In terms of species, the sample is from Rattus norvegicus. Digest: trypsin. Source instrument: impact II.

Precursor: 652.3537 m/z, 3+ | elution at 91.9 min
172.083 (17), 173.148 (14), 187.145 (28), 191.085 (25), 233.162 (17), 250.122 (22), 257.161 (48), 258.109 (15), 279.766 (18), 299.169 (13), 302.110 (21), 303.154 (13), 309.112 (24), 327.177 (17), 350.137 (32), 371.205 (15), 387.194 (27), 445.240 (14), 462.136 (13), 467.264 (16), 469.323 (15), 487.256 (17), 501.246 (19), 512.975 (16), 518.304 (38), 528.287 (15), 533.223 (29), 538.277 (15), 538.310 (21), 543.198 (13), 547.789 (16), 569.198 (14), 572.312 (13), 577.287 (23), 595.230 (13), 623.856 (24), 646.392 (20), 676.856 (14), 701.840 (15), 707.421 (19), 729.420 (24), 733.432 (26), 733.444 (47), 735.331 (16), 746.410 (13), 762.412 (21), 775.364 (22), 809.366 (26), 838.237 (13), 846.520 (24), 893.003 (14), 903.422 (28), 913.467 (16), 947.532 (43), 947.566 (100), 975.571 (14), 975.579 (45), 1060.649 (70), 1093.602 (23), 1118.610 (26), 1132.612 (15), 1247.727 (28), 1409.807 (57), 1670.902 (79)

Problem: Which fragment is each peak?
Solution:
947.566  y8+
1670.902  y13+
1060.649  y9+
1409.807  y11+
257.161  a3+
518.304  y4+
733.432  y6+
846.520  y7+
762.412  y12++
646.392  y5+

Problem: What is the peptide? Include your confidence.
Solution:
#1 GNIFNYWITISKPVFR (confidence 99%)

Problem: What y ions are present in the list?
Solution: y4, y5, y6, y7, y8, y9, y11, y12 and y13.

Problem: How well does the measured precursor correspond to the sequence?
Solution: Theoretical m/z = 652.3561, thus error = -3.7 ppm.

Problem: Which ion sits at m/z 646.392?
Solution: Peak at m/z 646.392, assigned y5+: the last 5 residues (KPVFR), charge 1+.

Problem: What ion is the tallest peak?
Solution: For m/z 947.566, the assignment is y8+: the last 8 residues (TISKPVFR), charge 1+.